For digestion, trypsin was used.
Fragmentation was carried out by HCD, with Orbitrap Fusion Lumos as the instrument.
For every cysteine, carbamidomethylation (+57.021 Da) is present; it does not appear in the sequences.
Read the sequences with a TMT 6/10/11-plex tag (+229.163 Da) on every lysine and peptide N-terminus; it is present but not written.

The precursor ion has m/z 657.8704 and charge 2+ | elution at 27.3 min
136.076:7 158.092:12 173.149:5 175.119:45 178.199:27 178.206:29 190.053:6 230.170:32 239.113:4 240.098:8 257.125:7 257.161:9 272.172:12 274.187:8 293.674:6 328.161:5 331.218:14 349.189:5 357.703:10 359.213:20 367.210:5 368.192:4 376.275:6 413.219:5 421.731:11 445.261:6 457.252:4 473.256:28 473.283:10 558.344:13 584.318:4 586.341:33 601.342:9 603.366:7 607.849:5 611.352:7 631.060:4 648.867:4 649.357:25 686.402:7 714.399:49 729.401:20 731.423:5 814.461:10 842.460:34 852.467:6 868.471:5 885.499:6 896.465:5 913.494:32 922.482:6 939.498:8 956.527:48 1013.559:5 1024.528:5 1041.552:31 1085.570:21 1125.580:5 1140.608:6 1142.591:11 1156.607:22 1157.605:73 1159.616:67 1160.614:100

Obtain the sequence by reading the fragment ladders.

The precursor is at m/z 657.8704, its charge is 2+, and its neutral mass is 1313.726 Da.

y series, C-terminal residue first, counted from water plus a proton (19.018):
y1 175.119: +156.101 = R
y2 274.187: +99.068 = V
y4 473.283: +199.096 = a gap that fits A + Q (order open)
y5 601.342: +128.059 = Q
y6 729.401: +128.059 = Q
y8 956.527: +227.126 = a gap that fits A + R, or L/I + N, or Q + V (order open)
From the last y ion to the intact peptide (MH+): 358.21 = E with the terminal +229.16

The b ladder begins at 1.007 (a proton) and is read from the N-terminus:
b1 359.213: +358.206 = E with the terminal +229.16
b2 473.256: +114.043 = N
b3 586.341: +113.085 = L/I
b4 714.399: +128.058 = Q
b5 842.460: +128.061 = Q
b6 913.494: +71.034 = A
b7 1041.552: +128.058 = Q
Subtract the last b ion from the whole peptide (MH+, less water): 255.17 = a gap that fits R + V (order open)

The peptide assignment is ENLQQAQVR, for which the calculated mass is 1313.725 Da. The mass differences alone cannot distinguish L from I.

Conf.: 99%
Identified fragments: 714.399 [b(4)], 956.527 [y(8)], 175.119 [y(1)], 842.460 [b(5)], 586.341 [b(3)], 230.170 [tag ion], 913.494 [b(6)], 1041.552 [b(7)], 473.256 [b(2)], 649.357 [parent-NH3++], 729.401 [y(6)], 359.213 [b(1)], 331.218 [a(1)], 558.344 [a(3)], 158.092 [y(1)-NH3], 473.283 [y(4)], 814.461 [a(5)], 257.161 [y(2)-NH3], 601.342 [y(5)], 939.498 [y(8)-NH3], 274.187 [y(2)], 686.402 [a(4)], 257.125 [internal QQ], 885.499 [a(6)], 445.261 [a(2)], 328.161 [internal QQA], 1013.559 [a(7)], 1024.528 [b(7)-NH3], 896.465 [b(6)-NH3], 584.318 [y(5)-NH3], 648.867 [parent-H2O++]